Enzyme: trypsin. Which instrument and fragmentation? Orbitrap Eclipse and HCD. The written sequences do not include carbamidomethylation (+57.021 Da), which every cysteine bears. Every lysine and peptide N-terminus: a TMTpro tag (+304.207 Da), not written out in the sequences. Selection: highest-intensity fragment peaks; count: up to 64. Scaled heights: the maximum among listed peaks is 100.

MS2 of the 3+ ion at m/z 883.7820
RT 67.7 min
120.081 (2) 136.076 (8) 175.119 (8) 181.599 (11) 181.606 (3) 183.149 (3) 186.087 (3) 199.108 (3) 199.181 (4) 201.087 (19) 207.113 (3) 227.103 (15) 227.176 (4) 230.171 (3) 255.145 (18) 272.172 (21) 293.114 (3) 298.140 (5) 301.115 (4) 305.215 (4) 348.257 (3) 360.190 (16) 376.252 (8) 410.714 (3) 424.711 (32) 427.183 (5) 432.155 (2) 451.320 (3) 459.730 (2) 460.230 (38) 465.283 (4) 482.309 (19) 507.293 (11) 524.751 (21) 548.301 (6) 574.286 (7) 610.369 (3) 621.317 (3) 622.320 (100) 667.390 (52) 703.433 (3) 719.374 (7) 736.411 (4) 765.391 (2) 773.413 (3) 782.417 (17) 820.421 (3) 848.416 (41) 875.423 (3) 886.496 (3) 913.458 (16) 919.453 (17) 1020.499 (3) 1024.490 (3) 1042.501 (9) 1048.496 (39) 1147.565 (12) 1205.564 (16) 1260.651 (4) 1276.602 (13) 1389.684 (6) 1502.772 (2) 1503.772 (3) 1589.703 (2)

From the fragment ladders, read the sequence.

The 3+ precursor at m/z 883.7820 corresponds to a neutral mass of 2648.324 Da.

y ladder, starting at 19.018 for water plus a proton, read from the C-terminus:
y1 175.119: +156.101 = R
y2 272.172: +97.053 = P
y4 482.309: +210.137 = a gap consistent with L/I + P
y5 610.369: +128.060 = Q
y6 667.390: +57.021 = G
y7 782.417: +115.027 = maybe D
y8 913.458: +131.041 = M
y9 1042.501: +129.043 = E
y10 1205.564: +163.063 = Y
y11 1276.602: +71.038 = A
y12 1389.684: +113.082 = L/I
y13 1502.772: +113.088 = L/I
Subtract the last y ion from the whole peptide (MH+): 1146.56 = an unread stretch

Starting from a proton (1.007), the b series reads from the N-terminus:
b1 376.252: +375.245 = A with the terminal +304.21
b2 507.293: +131.041 = M
b3 622.320: +115.027 = D
b4 719.374: +97.054 = P
b5 848.416: +129.042 = E
b6 919.453: +71.037 = A
b7 1048.496: +129.043 = E
b8 1147.565: +99.069 = V
b9 1260.651: +113.086 = L/I

From these steps alone: AMDPEAEVLLAYEM<115.027>GQ<210.137>PR. Read L as L or I.

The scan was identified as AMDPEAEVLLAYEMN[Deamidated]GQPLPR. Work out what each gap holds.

- N[Deamidated]: calculated 115.027, observed 115.027
- PL: calculated 210.137, observed 210.137
Whole peptide: calculated 2648.315 Da, measured 2648.324.

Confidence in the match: 0.99
Annotation: y1 175.12 | y2 272.17 | y4 482.31 | y5 610.37 | y6 667.39 | y7 782.42 | y8 913.46 | y9 1042.50 | y10 1205.56 | y11 1276.60 | y12 1389.68 | y13 1502.77 | b1 376.25 | b2 507.29 | b3 622.32 | b4 719.37 | b5 848.42 | b6 919.45 | b7 1048.50 | b8 1147.57 | b9 1260.65 | y2-NH3 255.15 | y4-NH3 465.28 | y7-NH3 765.39 | y9-H2O 1024.49 | a1 348.26 | a5 820.42 | a7 1020.50 | internal-GQ 186.09 | internal-PE-CO 199.11 | internal-LL-CO 199.18 | internal-EA 201.09 | internal-PE 227.10 | internal-LL 227.18 | internal-YE 293.11 | internal-PEA 298.14 | internal-N[Deamidated]GQ 301.12 | internal-PEAE 427.18 | internal-MN[Deamidated]GQ 432.16 | imm Y 136.08 | cleaved tag 305.22 | y13 isotope 1503.77